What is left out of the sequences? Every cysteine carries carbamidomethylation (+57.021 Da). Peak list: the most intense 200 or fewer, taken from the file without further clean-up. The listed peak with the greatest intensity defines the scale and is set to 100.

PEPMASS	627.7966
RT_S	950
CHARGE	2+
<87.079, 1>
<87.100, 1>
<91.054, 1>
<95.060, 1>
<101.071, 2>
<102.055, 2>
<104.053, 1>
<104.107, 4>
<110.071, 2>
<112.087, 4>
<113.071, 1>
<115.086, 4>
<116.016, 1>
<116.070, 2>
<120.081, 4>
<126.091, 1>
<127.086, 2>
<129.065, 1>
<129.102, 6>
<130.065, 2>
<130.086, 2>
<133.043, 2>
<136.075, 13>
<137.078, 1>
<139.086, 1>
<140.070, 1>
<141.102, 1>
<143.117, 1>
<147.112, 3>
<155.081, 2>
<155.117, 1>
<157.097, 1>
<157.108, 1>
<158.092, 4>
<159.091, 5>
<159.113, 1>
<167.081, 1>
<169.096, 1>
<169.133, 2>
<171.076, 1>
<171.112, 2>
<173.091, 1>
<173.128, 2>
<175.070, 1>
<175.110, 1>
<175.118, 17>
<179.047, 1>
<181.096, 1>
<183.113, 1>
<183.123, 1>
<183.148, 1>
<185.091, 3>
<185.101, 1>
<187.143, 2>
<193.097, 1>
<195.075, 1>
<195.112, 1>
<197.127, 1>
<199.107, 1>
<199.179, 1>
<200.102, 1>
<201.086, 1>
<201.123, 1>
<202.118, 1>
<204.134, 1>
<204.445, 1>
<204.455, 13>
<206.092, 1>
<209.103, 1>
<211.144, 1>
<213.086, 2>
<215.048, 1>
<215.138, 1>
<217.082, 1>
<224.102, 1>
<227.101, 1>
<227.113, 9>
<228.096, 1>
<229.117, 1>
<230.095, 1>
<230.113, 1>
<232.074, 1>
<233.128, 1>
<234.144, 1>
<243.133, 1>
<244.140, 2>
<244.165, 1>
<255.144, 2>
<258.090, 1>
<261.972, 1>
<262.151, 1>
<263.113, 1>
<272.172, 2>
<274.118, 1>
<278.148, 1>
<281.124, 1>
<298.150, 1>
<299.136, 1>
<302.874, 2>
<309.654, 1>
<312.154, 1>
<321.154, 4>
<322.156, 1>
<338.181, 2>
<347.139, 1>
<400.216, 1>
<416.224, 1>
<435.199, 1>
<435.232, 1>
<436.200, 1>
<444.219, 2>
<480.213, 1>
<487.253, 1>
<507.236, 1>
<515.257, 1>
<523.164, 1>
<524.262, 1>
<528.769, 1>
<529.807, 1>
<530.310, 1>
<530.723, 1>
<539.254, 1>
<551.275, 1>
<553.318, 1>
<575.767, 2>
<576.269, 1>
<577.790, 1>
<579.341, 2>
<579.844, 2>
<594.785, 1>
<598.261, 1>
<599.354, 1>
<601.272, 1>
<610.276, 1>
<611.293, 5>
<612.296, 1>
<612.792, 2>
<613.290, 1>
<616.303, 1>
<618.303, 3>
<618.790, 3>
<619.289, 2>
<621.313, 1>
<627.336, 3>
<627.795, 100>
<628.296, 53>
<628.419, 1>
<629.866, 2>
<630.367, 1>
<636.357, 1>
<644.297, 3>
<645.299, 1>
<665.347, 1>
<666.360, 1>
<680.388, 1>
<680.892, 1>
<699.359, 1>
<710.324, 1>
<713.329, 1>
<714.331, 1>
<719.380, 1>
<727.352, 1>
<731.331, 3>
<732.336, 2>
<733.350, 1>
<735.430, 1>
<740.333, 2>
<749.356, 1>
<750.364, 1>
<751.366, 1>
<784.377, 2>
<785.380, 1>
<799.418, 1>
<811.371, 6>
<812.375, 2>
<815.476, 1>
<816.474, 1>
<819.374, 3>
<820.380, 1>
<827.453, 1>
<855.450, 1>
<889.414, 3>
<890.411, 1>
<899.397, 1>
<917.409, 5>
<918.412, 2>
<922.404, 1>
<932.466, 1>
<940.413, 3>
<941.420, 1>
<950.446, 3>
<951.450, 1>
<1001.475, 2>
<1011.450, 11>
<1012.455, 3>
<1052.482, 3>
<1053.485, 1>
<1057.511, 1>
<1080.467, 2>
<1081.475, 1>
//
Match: SRAEAESWYR (0.99)
Calculated monoisotopic mass: 1253.5789 Da
Precursor mass error: -0.2 ppm
Bond coverage: 8 of 9
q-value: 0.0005
Measured neutral mass: 1253.579 Da
Order not shown by the fragments: S1-R2
Peak identities:
- imm. E, 102.055
- imm. R-NH3, 112.087
- imm. Y, 136.075
- imm. Y 13C, 137.078
- y1-H2O, 157.108
- y1-NH3, 158.092
- imm. W, 159.091
- int AE-CO, 173.091
- y1, 175.118
- int AE, 201.086
- int ES, 217.082
- b2-NH3, 227.113
- b2, 244.140
- int SW, 274.118
- b3-NH3, 298.150
- y2-NH3, 321.154
- y2-NH3 13C, 322.156
- y2, 338.181
- a4, 416.224
- b4, 444.219
- y3-NH3, 507.236
- b5, 515.257
- y3, 524.262
- y9-NH3^2, 575.767
- y9-NH3^2 13C, 576.269
- y4, 611.293
- y4 13C, 612.296
- a6, 616.303
- p-H2O^2, 618.790
- p-H2O^2 13C, 619.289
- p^2, 627.795
- p^2 13C, 628.296
- b6, 644.297
- b6 13C, 645.299
- b7, 731.331
- b7 13C, 732.336
- y5, 740.333
- y6, 811.371
- y6 13C, 812.375
- a8, 889.414
- a8 13C, 890.411
- b8-H2O, 899.397
- b8, 917.409
- b8 13C, 918.412
- y7-H2O, 922.404
- y7, 940.413
- y7 13C, 941.420
- y8, 1011.450
- y8 13C, 1012.455
- a9, 1052.482
- a9 13C, 1053.485
- b9, 1080.467
- b9 13C, 1081.475

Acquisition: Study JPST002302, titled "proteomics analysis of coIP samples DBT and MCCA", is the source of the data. The biological source of the sample is Mus musculus. The proteins underwent trypsin digestion. Data were collected with HCD fragmentation on Q Exactive.